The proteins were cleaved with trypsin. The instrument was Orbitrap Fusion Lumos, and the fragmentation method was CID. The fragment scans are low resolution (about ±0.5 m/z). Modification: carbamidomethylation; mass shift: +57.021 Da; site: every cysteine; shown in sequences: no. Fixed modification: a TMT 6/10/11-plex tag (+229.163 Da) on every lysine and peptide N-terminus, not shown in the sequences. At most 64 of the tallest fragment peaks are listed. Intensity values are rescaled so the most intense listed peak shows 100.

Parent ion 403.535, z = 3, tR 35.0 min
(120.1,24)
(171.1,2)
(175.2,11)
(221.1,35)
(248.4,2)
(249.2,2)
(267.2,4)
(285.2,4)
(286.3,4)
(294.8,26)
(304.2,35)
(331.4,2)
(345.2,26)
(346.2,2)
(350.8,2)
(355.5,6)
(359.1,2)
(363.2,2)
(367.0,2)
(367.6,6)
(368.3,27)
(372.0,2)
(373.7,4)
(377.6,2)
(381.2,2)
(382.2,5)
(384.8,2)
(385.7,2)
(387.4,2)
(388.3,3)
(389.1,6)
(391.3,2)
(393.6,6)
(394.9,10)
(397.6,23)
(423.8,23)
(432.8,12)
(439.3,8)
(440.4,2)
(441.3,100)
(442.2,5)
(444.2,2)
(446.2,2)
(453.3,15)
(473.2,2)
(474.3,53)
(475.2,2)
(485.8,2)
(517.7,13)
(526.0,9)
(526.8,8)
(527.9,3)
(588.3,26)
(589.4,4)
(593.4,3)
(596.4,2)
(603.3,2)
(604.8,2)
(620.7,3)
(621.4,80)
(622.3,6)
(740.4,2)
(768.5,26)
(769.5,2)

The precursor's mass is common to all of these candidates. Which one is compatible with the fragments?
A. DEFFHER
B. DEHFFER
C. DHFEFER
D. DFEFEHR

Answer: A

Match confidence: firm, 99%
Peaks accounted for: 175.2: y1 +R, 304.2: y2 +E, 441.3: y3 +H, 221.1: y3(2+), 588.3: y4 +F, 294.8: y4(2+), 368.3: y5(2+) +F, 432.8: y6(2+) +E, 345.2: b1 +D, 474.3: b2 +E, 621.4: b3 +F, 768.5: b4 +F, 453.3: b5(2+) +H, 517.7: b6(2+) +E, 423.8: y6-H2O(2+), 593.4: a3, 397.6: precursor-H2O(3+), 120.1: imm F, 442.2: y3 13C, 475.2: b2 13C, 589.4: y4 13C, 622.3: b3 13C, 769.5: b4 13C